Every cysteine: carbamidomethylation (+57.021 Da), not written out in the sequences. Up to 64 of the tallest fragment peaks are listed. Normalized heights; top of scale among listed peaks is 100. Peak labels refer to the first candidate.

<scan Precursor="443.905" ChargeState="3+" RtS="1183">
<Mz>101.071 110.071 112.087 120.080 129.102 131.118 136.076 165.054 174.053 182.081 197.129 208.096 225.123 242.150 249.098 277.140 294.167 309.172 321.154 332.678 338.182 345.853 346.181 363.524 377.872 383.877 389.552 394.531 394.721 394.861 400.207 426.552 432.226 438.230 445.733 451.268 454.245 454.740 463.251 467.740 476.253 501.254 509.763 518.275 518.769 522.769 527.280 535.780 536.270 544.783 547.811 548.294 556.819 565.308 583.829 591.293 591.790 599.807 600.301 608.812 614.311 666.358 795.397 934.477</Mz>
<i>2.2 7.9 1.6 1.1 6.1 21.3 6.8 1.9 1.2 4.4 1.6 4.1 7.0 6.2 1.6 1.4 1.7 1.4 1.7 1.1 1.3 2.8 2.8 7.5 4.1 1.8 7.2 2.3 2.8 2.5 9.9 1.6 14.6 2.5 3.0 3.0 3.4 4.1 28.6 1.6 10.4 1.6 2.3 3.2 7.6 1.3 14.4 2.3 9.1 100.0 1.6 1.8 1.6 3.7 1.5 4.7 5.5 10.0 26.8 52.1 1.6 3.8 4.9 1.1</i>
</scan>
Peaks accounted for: 182.081 (y1 +Y) | 338.182 (y2 +R) | 451.268 (y3 +L) | 565.308 (y4 +N) | 666.358 (y5 +T) | 795.397 (y6 +E) | 476.253 (y7++ +R) | 544.783 (y8++ +H) | 363.524 (y8+++) | 608.812 (y9++ +Q) | 242.150 (b2 +LQ) | 332.678 (b5++ +HRE) | 321.154 (y2-NH3) | 934.477 (y7-NH3) | 467.740 (y7-NH3++) | 535.780 (y8-H2O++) | 536.270 (y8-NH3++) | 599.807 (y9-H2O++) | 600.301 (y9-NH3++) | 225.123 (b2-NH3) | 438.230 (p-NH3+++) | 294.167 (int. HR) | 101.071 (Q immonium) | 110.071 (H immonium) | 112.087 (R-NH3 immonium) | 136.076 (Y immonium)
Best match: LQHRETNLRY
Probability correct: 0.99
Modified residues: none
Explained intensity: 61%
Backbone bonds with an ion: 9 of 9
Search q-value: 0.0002
Order not shown by the fragments: none

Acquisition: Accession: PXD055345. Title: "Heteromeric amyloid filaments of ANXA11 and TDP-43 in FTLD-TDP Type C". Sample from Homo sapiens. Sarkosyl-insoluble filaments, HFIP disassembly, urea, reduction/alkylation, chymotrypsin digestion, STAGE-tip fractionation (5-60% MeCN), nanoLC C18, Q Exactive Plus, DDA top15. Experimental condition: material: prefrontal cortex, sarkosyl-insoluble filament extract; clinical group: FTLD-TDP type C; extract: sarkosyl-insoluble, chymotrypsin digest; fraction: 3. The protein sample was treated with chymotrypsin for digestion. The spectra come from Q Exactive Plus, and fragmentation was by HCD.